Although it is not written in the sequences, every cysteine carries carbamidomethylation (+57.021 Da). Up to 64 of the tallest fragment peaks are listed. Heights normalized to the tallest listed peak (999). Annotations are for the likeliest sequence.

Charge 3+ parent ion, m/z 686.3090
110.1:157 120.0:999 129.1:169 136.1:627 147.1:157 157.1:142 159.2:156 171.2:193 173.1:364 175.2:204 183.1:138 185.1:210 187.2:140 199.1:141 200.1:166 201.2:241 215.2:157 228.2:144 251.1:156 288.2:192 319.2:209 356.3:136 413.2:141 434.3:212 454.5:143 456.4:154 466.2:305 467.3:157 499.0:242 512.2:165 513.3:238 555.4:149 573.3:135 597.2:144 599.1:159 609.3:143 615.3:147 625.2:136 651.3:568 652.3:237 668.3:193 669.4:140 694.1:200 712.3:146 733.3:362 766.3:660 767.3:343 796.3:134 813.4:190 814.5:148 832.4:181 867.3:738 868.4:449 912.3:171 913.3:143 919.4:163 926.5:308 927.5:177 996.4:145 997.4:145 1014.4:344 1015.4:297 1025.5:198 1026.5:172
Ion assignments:
120.0	imm. F
136.1	imm. Y
157.1	y1-18
175.2	y1
251.1	b2
319.2	y3
434.3	y8^2+
466.2	y4
512.2	b4
513.3	b9-18^2+
597.2	a5
625.2	b5
651.3	y6
652.3	y6 iso1
712.3	b6
766.3	y7
767.3	y7 iso1
796.3	b14^2+
867.3	y8
868.4	y8 iso1
1014.4	y9
1025.5	b9-18
Sequence: YSM(ox)NISMSLFTN(deam)GQFSGR
Confidence in the match: good
PTMs: oxidation on M3 and deamidation on N12
Matched intensity: 49%
Bond coverage: 11 of 17
Taxon: Salmonella phage
Stretches of unproven order: Y1-S2, M3-N4, M7-L9, G13-Q14, S16-G17

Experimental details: The sample material stems from Salmonella phage SPN3US. The sample: material: cells; medium: M9CA medium with glucose. Enzyme used for proteolysis: trypsin. Instrument = Orbitrap Fusion Lumos. Fragment m/z values are accurate only to about 0.5.